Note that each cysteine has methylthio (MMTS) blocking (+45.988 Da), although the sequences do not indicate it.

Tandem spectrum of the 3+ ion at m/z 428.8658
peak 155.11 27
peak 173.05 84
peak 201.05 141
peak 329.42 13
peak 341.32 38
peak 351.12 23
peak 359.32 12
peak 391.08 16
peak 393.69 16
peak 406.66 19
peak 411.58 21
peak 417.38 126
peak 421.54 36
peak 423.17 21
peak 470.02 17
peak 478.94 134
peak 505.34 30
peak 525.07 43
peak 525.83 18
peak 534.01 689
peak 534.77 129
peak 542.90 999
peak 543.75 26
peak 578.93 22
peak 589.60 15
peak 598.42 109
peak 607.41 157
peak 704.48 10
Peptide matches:
#1 AEQDHAQTQEK (99%)
Modified residues: none | Formula: C51H81N17O22 | Bonds covered: 4 of 10 | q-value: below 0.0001 | Taxon: Bemisia tabaci | Neutral mass: 1283.576 Da
Labelled peaks: 173.05 a2; 201.05 b2; 421.54 y7^2; 423.17 prec-H2O^3; 478.94 y8^2; 534.01 y9-H2O^2; 542.90 y9^2; 598.42 y10-H2O^2; 607.41 y10^2

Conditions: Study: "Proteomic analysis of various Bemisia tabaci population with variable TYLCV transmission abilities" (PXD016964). The sample was obtained from Bemisia tabaci. Sample conditions: material: whole adult insects; medium: cotton seedlings. Digestion of the proteins employed trypsin. Which instrument? LTQ Orbitrap Velos. Fragment masses are of low resolution, good to about 0.5 m/z.